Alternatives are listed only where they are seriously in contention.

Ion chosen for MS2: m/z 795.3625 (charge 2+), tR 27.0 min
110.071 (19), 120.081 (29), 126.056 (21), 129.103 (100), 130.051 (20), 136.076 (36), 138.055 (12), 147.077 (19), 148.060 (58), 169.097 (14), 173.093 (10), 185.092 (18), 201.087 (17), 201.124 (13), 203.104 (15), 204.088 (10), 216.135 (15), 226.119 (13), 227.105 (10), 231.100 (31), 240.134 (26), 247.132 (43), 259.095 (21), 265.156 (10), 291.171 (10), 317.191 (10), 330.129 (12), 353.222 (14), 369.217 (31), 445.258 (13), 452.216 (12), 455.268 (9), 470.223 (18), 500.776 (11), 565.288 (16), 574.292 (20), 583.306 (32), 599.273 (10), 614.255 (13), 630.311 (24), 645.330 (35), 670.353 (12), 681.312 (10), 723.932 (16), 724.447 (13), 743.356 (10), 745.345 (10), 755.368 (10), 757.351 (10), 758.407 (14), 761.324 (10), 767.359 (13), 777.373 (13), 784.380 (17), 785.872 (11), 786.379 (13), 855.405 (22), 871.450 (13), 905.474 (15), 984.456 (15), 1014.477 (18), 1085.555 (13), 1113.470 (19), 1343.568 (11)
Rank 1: TEPAALSSQEAEEVE [0.99]
Modifications: none; Formula: C65H104N16O30; Theoretical neutral mass: 1588.7104 Da; Precursor error: +0.0 ppm; Share of listed intensity explained: 28%; Backbone bonds with an ion: 7 of 14; Precursor neutral mass: 1588.710 Da; Order not shown by the fragments: T1-E2, P3-A5, S8-E10, A11-E13
Marked peaks:
130.051	y1-H2O
148.060	y1
203.104	a2
231.100	b2
240.134	PAA internal
247.132	y2
330.129	EAE internal
353.222	PAAL internal
452.216	b5-H2O
470.223	b5
565.288	b6-H2O
583.306	b6
670.353	b7
1014.477	b10

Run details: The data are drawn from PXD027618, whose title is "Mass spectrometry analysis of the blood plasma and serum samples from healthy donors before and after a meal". The specimen is from Homo sapiens. Experimental condition: material: blood serum; clinical group: healthy; extract: endogenous peptides (below 10 kDa ultrafiltrate, C18 desalted). Enzyme field: none; sample not digested. The instrument in this experiment was Q Exactive HF.